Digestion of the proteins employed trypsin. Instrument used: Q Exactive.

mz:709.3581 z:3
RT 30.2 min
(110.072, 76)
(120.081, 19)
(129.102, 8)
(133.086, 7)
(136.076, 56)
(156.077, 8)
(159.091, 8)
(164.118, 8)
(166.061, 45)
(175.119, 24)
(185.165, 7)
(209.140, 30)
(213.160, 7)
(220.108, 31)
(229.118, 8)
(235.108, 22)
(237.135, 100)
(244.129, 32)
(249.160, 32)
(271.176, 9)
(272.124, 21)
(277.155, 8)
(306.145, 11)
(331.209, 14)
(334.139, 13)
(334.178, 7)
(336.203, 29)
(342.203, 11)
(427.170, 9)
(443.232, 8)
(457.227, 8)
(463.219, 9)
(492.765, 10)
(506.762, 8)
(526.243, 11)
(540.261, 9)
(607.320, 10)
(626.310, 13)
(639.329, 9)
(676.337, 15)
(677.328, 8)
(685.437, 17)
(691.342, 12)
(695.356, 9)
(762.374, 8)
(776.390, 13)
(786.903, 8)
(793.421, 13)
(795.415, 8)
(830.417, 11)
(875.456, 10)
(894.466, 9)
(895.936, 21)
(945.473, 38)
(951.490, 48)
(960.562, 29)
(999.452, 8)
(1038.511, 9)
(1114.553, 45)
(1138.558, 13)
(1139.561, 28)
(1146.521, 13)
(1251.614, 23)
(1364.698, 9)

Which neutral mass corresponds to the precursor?
Neutral mass: 2125.052 Da; formula: (m/z − 1.00728) × 3.

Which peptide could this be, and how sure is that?
VHVMSHALHYGTSVFEGVR
Confidence in the match: confident
Lower-ranked matches: none found

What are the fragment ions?
| m/z | ion |
|---|---|
| 110.072 | imm. H |
| 120.081 | imm. F |
| 136.076 | imm. Y |
| 175.119 | y1 |
| 209.140 | a2 |
| 237.135 | b2 |
| 331.209 | y3 |
| 334.139 | FEG internal |
| 334.178 | SVF internal |
| 336.203 | b3 |
| 463.219 | SVFE internal |
| 506.762 | b9++ |
| 607.320 | y5 |
| 626.310 | y11++ |
| 676.337 | y18+++ |
| 691.342 | b6 |
| 762.374 | b7 |
| 776.390 | y7-NH3 |
| 786.903 | y14++ |
| 793.421 | y7 |
| 830.417 | y15++ |
| 875.456 | b8 |
| 894.466 | y8 |
| 895.936 | y16++ |
| 945.473 | y17++ |
| 951.490 | y9 |
| 1114.553 | y10 |
| 1251.614 | y11 |
| 1364.698 | y12 |